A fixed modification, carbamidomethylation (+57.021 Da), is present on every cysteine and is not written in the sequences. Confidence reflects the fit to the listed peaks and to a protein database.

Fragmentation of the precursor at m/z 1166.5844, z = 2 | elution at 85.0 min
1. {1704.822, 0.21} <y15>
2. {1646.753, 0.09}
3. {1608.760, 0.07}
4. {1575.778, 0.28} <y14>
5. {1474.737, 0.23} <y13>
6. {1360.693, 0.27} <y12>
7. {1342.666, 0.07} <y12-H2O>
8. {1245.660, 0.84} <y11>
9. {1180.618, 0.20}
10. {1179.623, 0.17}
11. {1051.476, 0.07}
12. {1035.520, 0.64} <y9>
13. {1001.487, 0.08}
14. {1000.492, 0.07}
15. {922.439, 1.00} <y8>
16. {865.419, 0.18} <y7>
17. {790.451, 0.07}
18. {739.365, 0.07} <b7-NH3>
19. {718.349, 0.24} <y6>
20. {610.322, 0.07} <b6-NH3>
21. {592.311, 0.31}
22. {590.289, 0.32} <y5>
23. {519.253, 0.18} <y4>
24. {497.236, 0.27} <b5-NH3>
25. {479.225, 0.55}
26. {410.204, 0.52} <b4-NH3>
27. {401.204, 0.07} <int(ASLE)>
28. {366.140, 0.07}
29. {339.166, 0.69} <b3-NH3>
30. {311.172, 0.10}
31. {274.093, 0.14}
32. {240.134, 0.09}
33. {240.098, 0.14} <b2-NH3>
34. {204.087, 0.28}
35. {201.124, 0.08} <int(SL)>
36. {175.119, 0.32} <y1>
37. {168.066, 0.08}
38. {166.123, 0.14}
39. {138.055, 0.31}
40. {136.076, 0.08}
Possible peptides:
- QQVASLETNDPILGFQATNER at M+1, fairly confident, 90%
Monoisotopic mass: 2330.1503 Da
Cleavages seen: 12 of 20
Source protein: NudC domain-containing protein 1 (NUDCD1, Q96RS6)
Location: 545-565
Organism: Homo sapiens
Precursor neutral mass: 2331.154 Da (M+1 peak)
Residues whose order the peaks leave open: Q1-L6, P11-I12, T18-E20

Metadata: Sampled organism(s): Homo sapiens. Sample details: material: bladder tissue; method: LC-MS/MS, Q Exactive HF. Digested with trypsin. Fragment ions were generated by HCD.